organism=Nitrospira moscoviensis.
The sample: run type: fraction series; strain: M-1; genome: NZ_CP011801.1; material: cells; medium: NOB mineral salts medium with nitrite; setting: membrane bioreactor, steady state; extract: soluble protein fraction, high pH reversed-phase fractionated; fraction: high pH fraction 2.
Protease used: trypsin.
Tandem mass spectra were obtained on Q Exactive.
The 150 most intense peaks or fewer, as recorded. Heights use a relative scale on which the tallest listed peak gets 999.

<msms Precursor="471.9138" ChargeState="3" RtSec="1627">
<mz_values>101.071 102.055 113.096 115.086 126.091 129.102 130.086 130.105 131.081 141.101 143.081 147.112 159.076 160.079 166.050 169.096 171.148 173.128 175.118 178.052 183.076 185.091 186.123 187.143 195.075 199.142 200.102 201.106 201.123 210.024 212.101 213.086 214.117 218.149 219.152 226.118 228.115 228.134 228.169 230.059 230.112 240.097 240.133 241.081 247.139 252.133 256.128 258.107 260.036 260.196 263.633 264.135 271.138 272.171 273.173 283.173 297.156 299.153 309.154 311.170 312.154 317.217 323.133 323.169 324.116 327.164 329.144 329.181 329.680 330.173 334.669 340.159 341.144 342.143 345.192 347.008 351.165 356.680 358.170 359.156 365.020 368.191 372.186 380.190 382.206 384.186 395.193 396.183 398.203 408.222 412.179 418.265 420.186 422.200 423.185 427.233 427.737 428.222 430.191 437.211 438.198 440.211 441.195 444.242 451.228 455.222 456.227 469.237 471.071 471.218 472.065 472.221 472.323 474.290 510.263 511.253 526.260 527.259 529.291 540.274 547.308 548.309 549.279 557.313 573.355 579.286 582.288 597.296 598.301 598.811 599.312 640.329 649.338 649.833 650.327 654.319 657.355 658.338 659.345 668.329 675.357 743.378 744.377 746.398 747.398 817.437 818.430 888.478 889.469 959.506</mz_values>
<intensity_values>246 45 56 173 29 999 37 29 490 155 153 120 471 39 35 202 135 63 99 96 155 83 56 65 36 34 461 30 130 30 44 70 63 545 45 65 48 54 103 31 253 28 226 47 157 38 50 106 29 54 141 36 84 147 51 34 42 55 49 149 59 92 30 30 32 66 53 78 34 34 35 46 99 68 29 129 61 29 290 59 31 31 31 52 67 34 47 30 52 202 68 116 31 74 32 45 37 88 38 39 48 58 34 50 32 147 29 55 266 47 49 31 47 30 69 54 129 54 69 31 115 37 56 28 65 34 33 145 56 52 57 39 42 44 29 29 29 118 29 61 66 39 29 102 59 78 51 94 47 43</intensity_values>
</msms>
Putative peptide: SAAQPAAAAQETVKA (99%)
Mods: none; Matched intensity: 42%; Residues the ladder does not order: S1-A2, K14-A15
Interpreted peaks:
y2: 218.15
a2: 131.08
b2: 159.08
b4: 358.17
b3: 230.11
immonium Q: 101.07
int(PAA): 240.13
int(PAAA): 311.17
b5: 455.22
b7: 597.30
y2-NH3: 201.12
b6: 526.26
y6-NH3: 658.34
y4: 418.27
y5: 547.31
y7: 746.40
b4-NH3: 341.14
y9: 888.48
y3: 317.22
int(AAQ): 271.14
y6-H2O++: 329.18
y8: 817.44
y5-H2O: 529.29
int(PAAAAQ): 510.26
int(PAAAA): 382.21
y6: 675.36
int(AAA): 214.12
b8: 668.33
int(QET): 359.16
y7 13C: 747.40
b7 13C: 598.30
b6 13C: 527.26
int(AQE): 329.14
b5-NH3: 438.20
b4-H2O: 340.16
immonium E: 102.06
y2 13C: 219.15
b3-H2O: 212.10
y10: 959.51
int(AQP): 297.16
b5-H2O: 437.21
b2 13C: 160.08
int(AQET): 430.19
y5 13C: 548.31
y6-H2O++ 13C: 329.68
a4: 330.17
b7-H2O: 579.29
int(AAQP): 368.19
b5 13C: 456.23
y6-H2O: 657.36
y6-NH3 13C: 659.35